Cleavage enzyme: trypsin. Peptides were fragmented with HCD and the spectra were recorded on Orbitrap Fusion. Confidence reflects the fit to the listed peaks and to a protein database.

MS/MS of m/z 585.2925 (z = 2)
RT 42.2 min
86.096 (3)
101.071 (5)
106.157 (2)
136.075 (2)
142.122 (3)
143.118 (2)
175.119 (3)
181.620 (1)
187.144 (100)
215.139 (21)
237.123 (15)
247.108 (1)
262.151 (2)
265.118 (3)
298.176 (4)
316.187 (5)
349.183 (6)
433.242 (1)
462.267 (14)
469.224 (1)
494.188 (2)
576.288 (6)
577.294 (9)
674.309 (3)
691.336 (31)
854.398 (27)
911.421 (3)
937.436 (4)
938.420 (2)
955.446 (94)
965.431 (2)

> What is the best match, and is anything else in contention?
TITYNDLSSR, 99%

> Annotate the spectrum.
86.096 L/I immonium, 136.075 Y immonium, 175.119 y1, 187.144 a2, 215.139 b2, 237.123 internal TY-CO, 247.108 internal TY-H2O, 262.151 y2, 265.118 internal TY, 298.176 b3-H2O, 316.187 b3, 349.183 y3, 462.267 y4, 469.224 y8-H2O(2+), 494.188 internal TYND, 576.288 precursor-H2O(2+), 577.294 y5, 674.309 y6-NH3, 691.336 y6, 854.398 y7, 937.436 y8-H2O, 938.420 y8-NH3, 955.446 y8

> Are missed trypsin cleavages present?
No missed sites.

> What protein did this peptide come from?
Phospho-2-dehydro-3-deoxyheptonate aldolase 2, chloroplastic (DHS2, Q00218), residues 457 to 466; number of other genes with the same peptide: 3.

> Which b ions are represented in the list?
b2 and b3.

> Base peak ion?
m/z 187.144: a2, the first 2 residues (TI), charge 1+, minus CO.